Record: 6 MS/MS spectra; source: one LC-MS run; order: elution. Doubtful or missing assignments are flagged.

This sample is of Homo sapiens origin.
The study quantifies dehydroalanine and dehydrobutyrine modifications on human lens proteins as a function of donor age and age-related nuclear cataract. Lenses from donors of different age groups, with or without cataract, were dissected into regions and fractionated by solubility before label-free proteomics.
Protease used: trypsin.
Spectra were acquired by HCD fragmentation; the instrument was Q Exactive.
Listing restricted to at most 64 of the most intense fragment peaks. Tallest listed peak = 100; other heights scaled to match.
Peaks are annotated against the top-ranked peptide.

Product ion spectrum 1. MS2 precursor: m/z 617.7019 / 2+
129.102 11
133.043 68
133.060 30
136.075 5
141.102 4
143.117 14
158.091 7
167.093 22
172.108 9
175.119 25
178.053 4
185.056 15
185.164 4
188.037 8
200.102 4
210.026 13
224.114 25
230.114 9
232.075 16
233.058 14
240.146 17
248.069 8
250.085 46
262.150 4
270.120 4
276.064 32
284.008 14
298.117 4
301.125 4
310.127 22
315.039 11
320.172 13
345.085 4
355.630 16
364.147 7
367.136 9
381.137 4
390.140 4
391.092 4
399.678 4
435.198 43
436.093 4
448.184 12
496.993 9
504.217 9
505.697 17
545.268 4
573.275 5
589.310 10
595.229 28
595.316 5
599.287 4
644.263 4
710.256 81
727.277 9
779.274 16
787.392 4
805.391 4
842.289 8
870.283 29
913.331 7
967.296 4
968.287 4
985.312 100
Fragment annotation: 985.312 [b7], 710.256 [b5], 133.043 [imm C(cam)], 250.085 [y2], 435.198 [b3], 870.283 [b6], 595.229 [b4], 355.630 [b5²⁺], 232.075 [y2-H2O], 320.172 [b2], 842.289 [a6], 136.075 [imm Y], 967.296 [b7-H2O], 298.117 [b4²⁺], 436.093 [C(cam)DC(cam) internal], 968.287 [b7-NH3], 391.092 [DC(cam)D internal]
Interpretation: RYDC(cam)DC(cam)DC(cam)A
P(correct): 0.99
Close rivals: none
Calculated monoisotopic mass: 1233.3849 Da
Mass error: +3.5 ppm
Explained intensity: 49%
Backbone bonds with an ion: 6 of 8
Neutral mass: 1233.389 Da
Order not fixed by the main ion series: R1-Y2, C8-A9

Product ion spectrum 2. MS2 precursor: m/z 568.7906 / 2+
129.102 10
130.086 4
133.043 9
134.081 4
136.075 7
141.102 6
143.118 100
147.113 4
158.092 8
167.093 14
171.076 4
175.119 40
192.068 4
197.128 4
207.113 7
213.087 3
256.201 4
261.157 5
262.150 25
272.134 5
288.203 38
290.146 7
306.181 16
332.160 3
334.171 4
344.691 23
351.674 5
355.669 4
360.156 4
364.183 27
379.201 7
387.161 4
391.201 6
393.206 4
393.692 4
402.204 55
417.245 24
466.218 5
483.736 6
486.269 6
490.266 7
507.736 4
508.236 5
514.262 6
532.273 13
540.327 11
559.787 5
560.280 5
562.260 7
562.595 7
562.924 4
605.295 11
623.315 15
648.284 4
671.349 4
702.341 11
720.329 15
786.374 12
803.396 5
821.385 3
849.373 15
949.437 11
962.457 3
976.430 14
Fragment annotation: 143.118 [a1], 402.204 [y6²⁺], 175.119 [y1], 288.203 [y2], 417.245 [y3], 344.691 [y5²⁺], 306.181 [a2], 849.373 [b6], 720.329 [b5], 532.273 [y4], 786.374 [y6-NH3], 949.437 [y7-NH3], 158.092 [y1-NH3], 136.075 [imm Y], 514.262 [y4-H2O], 483.736 [y7²⁺], 272.134 [DR internal], 803.396 [y6], 560.280 [parent-NH3²⁺], 559.787 [parent-H2O²⁺], 387.161 [DRD internal], 393.692 [y6-NH3²⁺], 671.349 [y5-NH3], 962.457 [b7]
Interpretation: (cam)-IYDRDELR
P(correct): 0.85
Close rivals: none
Calculated monoisotopic mass: 1135.5622 Da
Mass error: +3.9 ppm
Explained intensity: 59%
Backbone bonds with an ion: 7 of 7
Neutral mass: 1135.567 Da
Order not fixed by the main ion series: none

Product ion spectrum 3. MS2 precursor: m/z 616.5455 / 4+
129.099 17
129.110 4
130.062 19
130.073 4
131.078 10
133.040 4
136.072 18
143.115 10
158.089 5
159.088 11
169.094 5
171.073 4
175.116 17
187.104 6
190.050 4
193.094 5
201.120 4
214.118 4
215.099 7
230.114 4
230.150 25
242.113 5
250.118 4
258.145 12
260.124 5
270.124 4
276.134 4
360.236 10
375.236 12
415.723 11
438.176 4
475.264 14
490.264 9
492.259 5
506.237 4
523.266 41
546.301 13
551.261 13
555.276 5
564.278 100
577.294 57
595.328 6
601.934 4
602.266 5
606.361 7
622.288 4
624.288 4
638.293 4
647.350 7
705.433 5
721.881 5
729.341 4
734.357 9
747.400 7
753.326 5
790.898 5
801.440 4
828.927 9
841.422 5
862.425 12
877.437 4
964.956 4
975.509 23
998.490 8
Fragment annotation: 475.264 [y4], 546.301 [y5], 360.236 [y3], 734.357 [y13²⁺], 647.350 [y6], 790.898 [y14²⁺], 841.422 [y15²⁺], 242.113 [b2-H2O], 260.124 [b2], 964.956 [y17²⁺], 729.341 [b12²⁺], 877.437 [y8], 622.288 [b5]
Interpretation: (cam)-TTQFSC(cam)TLGEKFEETTADGRK
P(correct): 0.35
Close rivals: none
Neutral mass: 2462.153 Da

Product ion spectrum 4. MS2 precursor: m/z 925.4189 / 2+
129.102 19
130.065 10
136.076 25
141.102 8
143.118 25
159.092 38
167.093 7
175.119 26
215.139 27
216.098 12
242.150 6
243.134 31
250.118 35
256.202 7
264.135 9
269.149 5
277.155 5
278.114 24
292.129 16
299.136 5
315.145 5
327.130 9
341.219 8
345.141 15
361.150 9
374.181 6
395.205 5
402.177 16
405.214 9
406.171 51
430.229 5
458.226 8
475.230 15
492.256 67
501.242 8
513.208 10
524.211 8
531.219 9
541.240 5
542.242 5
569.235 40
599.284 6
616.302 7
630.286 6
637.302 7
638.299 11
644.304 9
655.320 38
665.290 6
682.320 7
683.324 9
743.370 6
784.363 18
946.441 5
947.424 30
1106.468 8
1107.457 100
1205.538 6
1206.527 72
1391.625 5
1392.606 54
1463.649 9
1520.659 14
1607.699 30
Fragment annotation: 1107.457 [y8], 1206.527 [y9], 492.256 [y4], 1392.606 [y10], 159.092 [imm W], 655.320 [y5], 243.134 [b2], 1607.699 [y13], 947.424 [y7], 215.139 [a2], 175.119 [y1], 136.076 [imm Y], 784.363 [y6], 402.177 [SGAW internal], 475.230 [y4-NH3], 345.141 [Q(deam)SGA internal], 1520.659 [y12], 216.098 [SGA internal], 638.299 [y5-NH3], 1463.649 [y11], 644.304 [b6], 458.226 [b5], 743.370 [b7], 315.145 [GAW internal], 430.229 [a5], 395.205 [y3]
Interpretation: IQ(deam)SGAWVC(cam)YQ(deam)YPGYR
P(correct): 0.98
Close rivals: none
Calculated monoisotopic mass: 1848.8141 Da
Mass error: +4.9 ppm
Explained intensity: 61%
Backbone bonds with an ion: 12 of 14
Neutral mass: 1848.823 Da
Order not fixed by the main ion series: I1-Q2, G13-Y14

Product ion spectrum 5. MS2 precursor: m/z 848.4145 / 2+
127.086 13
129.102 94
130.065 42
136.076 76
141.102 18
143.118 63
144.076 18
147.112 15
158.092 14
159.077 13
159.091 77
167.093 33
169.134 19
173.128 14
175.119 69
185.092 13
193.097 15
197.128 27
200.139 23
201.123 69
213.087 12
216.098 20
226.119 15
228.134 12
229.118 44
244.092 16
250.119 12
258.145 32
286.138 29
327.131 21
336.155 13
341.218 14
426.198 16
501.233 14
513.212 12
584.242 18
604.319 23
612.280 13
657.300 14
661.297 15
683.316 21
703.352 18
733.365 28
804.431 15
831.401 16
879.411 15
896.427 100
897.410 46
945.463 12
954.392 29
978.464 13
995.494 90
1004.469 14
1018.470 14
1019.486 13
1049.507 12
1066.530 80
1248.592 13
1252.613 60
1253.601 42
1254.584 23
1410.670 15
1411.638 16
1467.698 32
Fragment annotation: 896.427 [y7], 995.494 [y8], 1066.530 [y9], 159.091 [imm W], 136.076 [imm Y], 201.123 [a2], 1252.613 [y10], 229.118 [b2], 258.145 [a3], 1467.698 [y13], 286.138 [b3], 733.365 [y6], 604.319 [y5], 683.316 [b7-H2O], 216.098 [GGT internal], 244.092 [EGG internal], 426.198 [b5-H2O], 1410.670 [y12], 612.280 [b6-H2O], 159.077 [GT internal], 978.464 [y8-NH3], 1248.592 [b11], 1049.507 [y9-NH3]
Interpretation: VEGGTWAVYERPNFA
P(correct): 0.99
Close rivals: none
Calculated monoisotopic mass: 1694.8053 Da
Mass error: +5.4 ppm
Explained intensity: 49%
Backbone bonds with an ion: 9 of 14
Neutral mass: 1694.814 Da
Order not fixed by the main ion series: V1-E2, G4-T5, P12-A15

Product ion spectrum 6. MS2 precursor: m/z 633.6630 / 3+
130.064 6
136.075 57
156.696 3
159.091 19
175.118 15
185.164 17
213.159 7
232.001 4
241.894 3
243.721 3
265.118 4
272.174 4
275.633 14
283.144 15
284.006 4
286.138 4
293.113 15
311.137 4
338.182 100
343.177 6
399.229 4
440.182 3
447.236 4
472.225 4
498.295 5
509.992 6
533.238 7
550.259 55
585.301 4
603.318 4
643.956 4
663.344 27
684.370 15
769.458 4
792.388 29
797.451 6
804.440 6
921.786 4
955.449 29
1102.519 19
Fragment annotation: 338.182 [y2], 136.075 [imm Y], 550.259 [y4], 955.449 [y7], 792.388 [y6], 663.344 [y5], 1102.519 [y8], 159.091 [imm W], 185.164 [a2], 293.113 [YE internal], 175.118 [y1], 283.144 [FY-CO internal], 684.370 [b6], 275.633 [y4²⁺], 213.159 [b2], 533.238 [y4-NH3], 797.451 [b7], 343.177 [GVW internal], 498.295 [b5], 286.138 [EGV internal], 769.458 [a7], 447.236 [WIF internal], 265.118 [YE-CO internal], 311.137 [FY internal], 440.182 [FYE internal]
Interpretation: VLEGVWIFYELPN(deam)YR
P(correct): 0.99
Close rivals: none
Calculated monoisotopic mass: 1897.9614 Da
Mass error: +3.0 ppm
Explained intensity: 88%
Backbone bonds with an ion: 10 of 14
Neutral mass: 1897.967 Da
Order not fixed by the main ion series: V1-L2, E3-V5, P12-N13